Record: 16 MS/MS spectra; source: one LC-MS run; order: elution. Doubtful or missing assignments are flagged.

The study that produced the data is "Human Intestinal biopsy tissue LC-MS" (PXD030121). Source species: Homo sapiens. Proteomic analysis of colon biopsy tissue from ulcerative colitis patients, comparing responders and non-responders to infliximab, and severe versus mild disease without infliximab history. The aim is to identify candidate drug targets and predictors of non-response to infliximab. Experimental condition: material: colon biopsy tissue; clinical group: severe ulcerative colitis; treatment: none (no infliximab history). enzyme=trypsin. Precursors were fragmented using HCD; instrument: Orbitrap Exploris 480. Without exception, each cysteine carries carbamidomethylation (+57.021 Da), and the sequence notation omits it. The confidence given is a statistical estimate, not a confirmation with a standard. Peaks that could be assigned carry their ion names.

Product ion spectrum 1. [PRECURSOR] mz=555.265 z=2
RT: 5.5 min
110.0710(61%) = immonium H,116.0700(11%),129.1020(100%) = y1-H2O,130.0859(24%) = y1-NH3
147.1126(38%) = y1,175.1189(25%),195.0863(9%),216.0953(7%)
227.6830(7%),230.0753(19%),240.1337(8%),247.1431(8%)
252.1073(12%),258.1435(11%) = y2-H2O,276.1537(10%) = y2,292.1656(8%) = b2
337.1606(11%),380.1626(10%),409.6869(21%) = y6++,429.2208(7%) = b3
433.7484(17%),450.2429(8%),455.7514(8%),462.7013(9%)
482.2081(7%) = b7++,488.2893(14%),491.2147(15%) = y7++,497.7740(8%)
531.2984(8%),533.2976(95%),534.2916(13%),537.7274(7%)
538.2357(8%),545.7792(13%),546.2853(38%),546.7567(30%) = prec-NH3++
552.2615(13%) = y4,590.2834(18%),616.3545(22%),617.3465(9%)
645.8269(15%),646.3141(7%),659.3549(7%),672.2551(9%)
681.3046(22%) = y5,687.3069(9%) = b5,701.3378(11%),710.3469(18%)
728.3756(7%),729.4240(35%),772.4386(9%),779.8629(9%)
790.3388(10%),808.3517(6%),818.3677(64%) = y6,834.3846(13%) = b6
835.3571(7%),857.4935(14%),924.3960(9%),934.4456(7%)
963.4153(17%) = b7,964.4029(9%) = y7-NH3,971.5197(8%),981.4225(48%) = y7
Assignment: KYHEEFEK 99%
Mods: none
Cleavages seen: 7 of 7

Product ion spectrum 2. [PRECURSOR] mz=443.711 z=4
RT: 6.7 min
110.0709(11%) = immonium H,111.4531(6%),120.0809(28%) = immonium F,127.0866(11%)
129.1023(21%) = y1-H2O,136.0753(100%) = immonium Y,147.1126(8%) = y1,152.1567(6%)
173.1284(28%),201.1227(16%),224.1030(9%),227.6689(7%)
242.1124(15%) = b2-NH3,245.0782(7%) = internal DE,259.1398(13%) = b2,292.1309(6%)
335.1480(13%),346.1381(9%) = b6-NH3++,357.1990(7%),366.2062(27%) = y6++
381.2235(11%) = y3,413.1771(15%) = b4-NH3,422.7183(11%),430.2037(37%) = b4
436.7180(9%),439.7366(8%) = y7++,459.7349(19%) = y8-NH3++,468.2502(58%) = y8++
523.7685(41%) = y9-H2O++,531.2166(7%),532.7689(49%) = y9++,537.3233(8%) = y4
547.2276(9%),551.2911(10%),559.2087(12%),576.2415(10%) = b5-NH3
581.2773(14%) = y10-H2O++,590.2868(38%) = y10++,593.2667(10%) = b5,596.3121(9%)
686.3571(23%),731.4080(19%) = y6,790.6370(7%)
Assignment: SK[Carbamyl]GNYDEGFGHRPHK 60%; or [Carbamyl]-SKGNYDEGFGHRPHK 30%
The doubt is over which residue is modified.

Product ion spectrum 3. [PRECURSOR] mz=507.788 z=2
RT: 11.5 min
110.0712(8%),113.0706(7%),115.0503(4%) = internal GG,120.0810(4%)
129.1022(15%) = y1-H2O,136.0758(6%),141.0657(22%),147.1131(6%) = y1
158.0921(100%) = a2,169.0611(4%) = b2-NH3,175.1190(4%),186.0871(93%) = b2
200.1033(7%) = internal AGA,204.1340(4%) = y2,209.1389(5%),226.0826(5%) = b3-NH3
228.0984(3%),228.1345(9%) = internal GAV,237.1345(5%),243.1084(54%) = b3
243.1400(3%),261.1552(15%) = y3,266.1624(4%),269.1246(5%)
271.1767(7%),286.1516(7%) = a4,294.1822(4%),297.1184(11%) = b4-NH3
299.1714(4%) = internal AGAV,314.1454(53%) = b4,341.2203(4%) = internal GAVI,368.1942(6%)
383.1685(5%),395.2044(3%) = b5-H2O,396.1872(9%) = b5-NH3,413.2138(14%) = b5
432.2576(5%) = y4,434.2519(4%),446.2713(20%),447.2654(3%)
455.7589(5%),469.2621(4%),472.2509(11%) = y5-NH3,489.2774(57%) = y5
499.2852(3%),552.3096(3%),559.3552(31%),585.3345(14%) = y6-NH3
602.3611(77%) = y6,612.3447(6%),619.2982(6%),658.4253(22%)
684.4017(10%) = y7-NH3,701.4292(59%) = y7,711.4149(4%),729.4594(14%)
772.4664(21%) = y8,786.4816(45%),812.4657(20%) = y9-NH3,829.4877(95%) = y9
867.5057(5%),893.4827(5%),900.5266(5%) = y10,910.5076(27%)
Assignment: NAGAVIGK[Carbamyl]GGK 90%
Mods: carbamylation on K8
Cleavages seen: 10 of 10

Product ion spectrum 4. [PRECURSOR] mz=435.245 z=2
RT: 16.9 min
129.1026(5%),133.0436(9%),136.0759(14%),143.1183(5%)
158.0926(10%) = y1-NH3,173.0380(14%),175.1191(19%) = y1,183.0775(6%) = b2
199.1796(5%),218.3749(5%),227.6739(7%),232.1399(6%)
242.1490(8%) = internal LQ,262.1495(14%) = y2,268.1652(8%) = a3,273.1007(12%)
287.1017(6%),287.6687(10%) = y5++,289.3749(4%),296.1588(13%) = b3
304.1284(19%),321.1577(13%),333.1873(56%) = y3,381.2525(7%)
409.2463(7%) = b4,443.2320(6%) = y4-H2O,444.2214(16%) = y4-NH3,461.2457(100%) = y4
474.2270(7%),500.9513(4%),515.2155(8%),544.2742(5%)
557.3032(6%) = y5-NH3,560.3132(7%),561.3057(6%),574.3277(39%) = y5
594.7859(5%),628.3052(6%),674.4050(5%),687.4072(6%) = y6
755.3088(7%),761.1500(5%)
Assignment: [Glu->pyro-Glu]-EALLQASR 75%

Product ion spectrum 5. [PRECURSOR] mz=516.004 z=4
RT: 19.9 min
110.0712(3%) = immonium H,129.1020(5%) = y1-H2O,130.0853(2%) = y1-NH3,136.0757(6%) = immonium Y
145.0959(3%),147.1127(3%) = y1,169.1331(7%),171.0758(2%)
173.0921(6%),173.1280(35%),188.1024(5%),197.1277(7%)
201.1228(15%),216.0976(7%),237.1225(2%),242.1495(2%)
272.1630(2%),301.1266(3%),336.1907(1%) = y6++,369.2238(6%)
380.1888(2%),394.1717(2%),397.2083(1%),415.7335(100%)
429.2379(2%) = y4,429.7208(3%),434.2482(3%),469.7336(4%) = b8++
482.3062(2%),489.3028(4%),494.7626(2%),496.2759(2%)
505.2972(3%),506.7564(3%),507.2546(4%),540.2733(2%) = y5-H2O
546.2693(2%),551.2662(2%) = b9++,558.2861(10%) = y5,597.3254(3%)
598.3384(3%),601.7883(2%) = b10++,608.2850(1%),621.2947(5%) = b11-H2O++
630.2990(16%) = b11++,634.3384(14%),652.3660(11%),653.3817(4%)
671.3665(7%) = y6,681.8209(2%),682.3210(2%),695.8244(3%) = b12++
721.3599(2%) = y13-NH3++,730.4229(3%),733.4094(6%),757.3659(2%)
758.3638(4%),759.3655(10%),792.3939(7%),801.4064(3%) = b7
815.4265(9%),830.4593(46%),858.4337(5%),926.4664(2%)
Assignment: RGQTCVVHYTGMLED[Dehydrated]GKK 70%; or RGQTCVVHYTGMLE[Dehydrated]DGKK 15%
The doubt is over which residue is modified.

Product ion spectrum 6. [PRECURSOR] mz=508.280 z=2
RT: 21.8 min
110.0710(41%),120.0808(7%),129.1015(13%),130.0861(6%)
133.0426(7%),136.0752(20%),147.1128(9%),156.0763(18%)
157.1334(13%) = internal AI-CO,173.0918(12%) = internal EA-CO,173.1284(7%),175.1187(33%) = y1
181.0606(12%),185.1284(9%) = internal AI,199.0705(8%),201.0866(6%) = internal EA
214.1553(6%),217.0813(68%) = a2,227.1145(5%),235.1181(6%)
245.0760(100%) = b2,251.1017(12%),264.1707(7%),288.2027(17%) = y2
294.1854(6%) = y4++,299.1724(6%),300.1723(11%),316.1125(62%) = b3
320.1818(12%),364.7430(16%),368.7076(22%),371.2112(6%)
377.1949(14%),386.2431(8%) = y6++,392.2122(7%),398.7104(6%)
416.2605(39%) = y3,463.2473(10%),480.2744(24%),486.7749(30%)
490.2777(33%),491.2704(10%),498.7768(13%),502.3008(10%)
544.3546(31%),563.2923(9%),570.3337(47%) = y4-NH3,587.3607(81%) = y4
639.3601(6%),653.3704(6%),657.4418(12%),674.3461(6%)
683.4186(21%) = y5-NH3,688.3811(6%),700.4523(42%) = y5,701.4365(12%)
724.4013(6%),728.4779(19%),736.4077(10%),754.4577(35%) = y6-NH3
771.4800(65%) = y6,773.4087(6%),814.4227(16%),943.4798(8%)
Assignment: DEAIK[Carbamyl]QLR 90%
Mods: carbamylation on K5
Cleavages seen: 6 of 7

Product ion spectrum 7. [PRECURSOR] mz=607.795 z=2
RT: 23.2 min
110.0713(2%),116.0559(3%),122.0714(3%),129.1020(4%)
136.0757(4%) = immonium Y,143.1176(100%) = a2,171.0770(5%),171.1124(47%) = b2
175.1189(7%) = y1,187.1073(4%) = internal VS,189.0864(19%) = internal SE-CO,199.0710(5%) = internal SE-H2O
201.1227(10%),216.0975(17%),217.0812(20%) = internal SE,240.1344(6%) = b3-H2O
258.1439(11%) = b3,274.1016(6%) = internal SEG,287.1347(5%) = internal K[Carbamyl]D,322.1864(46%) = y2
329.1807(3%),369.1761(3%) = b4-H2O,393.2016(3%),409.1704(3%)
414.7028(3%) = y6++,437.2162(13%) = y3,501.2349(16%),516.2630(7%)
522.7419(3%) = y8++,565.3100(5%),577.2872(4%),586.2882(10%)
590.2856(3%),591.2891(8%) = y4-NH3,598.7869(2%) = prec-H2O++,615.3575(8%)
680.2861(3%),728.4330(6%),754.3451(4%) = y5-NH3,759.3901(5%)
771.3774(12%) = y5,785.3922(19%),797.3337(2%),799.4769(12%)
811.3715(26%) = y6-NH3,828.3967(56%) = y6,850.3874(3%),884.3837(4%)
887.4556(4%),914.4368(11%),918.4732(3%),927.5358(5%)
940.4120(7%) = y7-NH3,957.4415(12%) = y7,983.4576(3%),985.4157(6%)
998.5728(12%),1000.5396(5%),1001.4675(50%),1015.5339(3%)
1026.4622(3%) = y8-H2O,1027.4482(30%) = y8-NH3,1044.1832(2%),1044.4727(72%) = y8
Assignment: AVSEGYK[Carbamyl]DFR 85%
Mods: carbamylation on K7
Cleavages seen: 7 of 9

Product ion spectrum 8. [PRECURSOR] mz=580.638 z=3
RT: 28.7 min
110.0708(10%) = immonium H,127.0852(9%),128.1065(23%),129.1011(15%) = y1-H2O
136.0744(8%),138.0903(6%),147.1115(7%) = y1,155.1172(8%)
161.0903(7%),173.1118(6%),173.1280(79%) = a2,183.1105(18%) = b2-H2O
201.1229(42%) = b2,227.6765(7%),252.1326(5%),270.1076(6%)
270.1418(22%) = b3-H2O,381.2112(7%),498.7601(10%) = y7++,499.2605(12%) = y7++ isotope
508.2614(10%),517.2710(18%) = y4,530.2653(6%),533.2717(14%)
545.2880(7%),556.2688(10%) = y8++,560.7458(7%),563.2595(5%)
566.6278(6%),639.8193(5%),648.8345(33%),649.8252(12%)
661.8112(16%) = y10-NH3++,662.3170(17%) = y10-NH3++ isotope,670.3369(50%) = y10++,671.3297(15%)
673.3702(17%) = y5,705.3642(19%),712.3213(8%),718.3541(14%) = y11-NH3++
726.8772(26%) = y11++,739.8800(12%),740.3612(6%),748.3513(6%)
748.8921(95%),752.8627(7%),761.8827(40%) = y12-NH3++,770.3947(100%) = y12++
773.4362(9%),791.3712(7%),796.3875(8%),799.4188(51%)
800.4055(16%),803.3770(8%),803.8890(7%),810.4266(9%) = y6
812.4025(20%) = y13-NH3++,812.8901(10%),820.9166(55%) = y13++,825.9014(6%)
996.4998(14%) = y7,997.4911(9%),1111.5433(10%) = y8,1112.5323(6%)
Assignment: VTSLGK[Carbamyl]DWHRPCLK 85%
Mods: carbamylation on K6
Cleavages seen: 10 of 13

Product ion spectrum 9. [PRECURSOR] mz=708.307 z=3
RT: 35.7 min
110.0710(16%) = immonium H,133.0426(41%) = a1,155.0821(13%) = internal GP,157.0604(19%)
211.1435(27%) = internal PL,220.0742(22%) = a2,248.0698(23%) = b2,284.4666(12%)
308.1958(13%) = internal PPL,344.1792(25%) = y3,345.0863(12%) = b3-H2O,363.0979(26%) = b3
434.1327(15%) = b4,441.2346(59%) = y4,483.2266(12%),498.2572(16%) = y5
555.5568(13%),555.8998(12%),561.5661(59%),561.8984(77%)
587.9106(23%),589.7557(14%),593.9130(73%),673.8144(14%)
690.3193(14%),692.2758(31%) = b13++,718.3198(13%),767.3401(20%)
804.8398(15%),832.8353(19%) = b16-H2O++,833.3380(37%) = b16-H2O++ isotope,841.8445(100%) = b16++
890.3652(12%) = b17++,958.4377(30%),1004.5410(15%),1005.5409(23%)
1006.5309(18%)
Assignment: CSDAAGYPHATHDLEGPPLD 90%
Mods: only the fixed ones
Cleavages seen: 7 of 19

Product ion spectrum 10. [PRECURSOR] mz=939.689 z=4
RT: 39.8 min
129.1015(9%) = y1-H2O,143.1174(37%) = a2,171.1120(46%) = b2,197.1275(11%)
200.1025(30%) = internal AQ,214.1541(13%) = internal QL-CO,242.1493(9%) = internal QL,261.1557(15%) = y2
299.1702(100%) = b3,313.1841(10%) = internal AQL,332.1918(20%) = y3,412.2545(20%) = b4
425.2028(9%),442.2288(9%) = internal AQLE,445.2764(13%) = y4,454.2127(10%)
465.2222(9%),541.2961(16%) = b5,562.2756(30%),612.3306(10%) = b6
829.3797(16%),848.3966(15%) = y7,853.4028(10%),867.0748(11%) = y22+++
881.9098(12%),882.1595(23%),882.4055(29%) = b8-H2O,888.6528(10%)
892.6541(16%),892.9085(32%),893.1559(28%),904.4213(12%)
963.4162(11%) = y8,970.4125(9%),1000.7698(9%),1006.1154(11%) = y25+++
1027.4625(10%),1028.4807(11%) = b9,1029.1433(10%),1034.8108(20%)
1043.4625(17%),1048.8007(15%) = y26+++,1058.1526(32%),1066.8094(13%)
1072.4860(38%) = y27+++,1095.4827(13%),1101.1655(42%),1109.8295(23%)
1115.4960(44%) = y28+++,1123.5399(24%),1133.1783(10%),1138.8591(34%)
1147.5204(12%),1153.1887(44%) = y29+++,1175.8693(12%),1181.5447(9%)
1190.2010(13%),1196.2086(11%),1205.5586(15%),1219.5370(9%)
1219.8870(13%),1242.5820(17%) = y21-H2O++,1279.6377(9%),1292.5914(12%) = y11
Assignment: VAQLEAQCQEPCKDTVQIHDITGK[Carbamyl]DCQDIANK 35%

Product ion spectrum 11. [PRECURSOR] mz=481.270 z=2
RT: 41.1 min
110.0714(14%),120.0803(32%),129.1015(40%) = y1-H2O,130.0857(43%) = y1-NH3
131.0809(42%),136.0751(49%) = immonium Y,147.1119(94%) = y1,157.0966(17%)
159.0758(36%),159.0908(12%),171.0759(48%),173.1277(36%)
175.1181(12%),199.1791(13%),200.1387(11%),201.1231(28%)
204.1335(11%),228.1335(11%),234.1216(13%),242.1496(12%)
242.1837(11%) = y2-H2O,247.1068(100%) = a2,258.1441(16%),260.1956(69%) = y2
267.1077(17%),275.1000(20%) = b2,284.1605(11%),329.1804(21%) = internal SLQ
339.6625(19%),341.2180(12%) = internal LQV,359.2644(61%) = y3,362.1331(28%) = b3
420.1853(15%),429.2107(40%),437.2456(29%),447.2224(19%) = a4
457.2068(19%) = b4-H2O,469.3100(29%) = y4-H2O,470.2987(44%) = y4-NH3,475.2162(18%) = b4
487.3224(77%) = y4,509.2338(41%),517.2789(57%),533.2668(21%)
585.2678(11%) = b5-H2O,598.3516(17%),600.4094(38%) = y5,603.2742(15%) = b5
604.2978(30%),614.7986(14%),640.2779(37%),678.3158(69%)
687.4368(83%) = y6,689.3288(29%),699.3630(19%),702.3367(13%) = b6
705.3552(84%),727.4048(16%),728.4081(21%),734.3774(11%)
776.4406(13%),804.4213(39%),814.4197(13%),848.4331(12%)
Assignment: [Glu->pyro-Glu]-EYSLQVLK 75%

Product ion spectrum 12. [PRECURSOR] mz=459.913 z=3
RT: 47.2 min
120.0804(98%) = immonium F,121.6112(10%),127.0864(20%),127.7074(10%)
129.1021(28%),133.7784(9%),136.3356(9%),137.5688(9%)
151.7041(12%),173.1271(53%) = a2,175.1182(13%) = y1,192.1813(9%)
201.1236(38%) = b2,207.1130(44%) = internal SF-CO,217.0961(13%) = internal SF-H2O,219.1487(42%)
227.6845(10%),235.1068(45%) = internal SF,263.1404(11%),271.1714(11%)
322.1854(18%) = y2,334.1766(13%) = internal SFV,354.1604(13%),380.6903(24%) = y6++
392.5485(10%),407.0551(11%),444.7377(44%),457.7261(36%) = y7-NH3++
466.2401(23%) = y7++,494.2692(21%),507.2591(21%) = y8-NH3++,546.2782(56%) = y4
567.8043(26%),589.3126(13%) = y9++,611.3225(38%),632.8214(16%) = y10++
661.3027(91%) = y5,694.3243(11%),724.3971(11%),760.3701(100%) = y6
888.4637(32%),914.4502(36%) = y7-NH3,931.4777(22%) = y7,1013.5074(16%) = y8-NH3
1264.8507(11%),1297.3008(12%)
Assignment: LSFVK[Carbamyl]VDSHFR 35%; or [Carbamyl]-LSFVKVDSHFR 30%
The doubt is over which residue is modified.

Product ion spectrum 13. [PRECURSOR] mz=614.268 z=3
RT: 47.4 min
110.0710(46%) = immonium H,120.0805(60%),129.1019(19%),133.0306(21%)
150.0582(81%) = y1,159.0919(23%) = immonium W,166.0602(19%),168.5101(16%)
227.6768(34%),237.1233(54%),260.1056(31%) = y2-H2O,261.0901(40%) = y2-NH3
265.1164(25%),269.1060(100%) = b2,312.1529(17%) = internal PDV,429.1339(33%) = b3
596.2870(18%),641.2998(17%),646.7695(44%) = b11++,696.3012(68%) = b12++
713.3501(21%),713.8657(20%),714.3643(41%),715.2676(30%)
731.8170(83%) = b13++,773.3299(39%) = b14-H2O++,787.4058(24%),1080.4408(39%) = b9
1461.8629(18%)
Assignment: MHCSGLAWHPDVATQM 90%
Mods: only the fixed ones
Cleavages seen: 7 of 15

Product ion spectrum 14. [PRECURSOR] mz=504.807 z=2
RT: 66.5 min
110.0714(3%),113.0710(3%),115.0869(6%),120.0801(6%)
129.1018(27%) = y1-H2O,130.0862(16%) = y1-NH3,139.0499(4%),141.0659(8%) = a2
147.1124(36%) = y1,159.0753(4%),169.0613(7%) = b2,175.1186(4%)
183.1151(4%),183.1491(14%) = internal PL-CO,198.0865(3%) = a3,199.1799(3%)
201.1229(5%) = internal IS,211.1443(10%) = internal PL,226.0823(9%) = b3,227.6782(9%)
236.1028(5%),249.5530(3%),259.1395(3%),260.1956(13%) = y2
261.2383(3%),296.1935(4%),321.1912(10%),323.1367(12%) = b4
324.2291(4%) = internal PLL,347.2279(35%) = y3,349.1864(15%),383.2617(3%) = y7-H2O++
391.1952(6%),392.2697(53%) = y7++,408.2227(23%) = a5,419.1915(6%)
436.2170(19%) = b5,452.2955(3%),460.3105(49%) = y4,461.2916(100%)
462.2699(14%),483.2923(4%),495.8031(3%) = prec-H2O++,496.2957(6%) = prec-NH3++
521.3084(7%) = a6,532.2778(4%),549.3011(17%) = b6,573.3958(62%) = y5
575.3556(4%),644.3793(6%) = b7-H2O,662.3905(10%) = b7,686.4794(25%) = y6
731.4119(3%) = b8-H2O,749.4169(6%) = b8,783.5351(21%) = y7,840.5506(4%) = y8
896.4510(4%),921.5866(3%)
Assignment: D[Dehydrated]AGPLLISLK 90%
Mods: dehydration on D1
Cleavages seen: 8 of 9

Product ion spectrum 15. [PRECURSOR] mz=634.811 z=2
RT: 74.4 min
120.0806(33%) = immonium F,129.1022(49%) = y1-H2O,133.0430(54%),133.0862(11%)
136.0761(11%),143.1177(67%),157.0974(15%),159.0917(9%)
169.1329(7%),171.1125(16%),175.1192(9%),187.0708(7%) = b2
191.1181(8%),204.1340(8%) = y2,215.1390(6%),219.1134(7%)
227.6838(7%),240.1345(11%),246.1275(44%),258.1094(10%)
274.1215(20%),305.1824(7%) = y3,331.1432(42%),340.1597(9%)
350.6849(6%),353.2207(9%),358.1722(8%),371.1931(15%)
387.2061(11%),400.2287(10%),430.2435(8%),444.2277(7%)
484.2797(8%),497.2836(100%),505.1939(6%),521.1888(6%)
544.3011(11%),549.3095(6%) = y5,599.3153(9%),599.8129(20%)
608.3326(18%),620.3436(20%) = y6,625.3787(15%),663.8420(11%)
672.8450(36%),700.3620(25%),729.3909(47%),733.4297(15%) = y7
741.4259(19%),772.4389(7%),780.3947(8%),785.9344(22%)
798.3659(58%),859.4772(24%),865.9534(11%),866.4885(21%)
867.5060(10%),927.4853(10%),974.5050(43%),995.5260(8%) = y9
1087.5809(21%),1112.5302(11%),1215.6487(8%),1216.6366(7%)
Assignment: ADSDFLALMTGK 90%
Mods: none
Cleavages seen: 7 of 11

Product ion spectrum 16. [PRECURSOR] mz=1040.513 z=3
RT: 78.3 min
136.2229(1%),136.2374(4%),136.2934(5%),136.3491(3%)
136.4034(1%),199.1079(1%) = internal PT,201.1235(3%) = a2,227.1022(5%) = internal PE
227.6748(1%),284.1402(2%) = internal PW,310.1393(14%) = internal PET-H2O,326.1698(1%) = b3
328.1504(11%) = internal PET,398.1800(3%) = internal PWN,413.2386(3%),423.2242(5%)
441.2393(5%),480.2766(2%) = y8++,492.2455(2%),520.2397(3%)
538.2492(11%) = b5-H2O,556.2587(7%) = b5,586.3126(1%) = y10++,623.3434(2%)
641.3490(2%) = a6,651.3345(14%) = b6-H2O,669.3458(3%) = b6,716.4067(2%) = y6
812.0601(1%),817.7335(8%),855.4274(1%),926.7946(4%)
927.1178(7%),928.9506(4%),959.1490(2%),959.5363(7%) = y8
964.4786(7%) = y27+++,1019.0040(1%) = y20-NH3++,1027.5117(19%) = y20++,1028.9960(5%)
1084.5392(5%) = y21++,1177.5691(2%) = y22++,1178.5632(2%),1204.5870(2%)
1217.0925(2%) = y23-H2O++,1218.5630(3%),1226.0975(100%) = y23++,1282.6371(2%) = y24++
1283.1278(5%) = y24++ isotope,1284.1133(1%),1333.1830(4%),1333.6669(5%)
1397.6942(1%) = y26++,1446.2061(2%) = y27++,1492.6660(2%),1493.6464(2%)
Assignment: DLPETIPWNPTPSMGGPGTPDSRPPFLSR 90%
Mods: none
Cleavages seen: 10 of 28